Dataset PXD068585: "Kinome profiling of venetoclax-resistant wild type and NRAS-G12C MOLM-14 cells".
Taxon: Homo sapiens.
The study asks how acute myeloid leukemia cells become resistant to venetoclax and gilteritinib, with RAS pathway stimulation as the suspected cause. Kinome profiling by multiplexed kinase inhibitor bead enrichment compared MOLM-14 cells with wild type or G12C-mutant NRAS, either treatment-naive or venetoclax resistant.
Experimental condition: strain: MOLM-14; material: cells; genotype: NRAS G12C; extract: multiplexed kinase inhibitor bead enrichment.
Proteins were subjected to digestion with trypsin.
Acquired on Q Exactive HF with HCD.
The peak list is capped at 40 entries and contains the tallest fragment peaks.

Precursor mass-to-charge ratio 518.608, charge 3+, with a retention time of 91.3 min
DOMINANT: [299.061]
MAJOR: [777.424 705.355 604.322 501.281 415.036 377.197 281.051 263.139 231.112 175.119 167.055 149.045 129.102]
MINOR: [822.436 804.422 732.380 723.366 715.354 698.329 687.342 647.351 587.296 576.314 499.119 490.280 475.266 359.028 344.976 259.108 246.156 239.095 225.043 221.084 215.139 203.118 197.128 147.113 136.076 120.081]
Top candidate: ELLHTEVQNLMAR
Match probability: 0.99
Runners-up: -
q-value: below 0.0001
Matched peaks: y1 = 175.12, a2 = 215.14, y2 = 246.16, y3 = 377.20, b4-H2O = 475.27, y4 = 490.28, b5-H2O = 576.31, y5-NH3 = 587.30, y5 = 604.32, b6-H2O = 705.36, y6-NH3 = 715.35, b6 = 723.37, y6 = 732.38, b7-H2O = 804.42, b7 = 822.44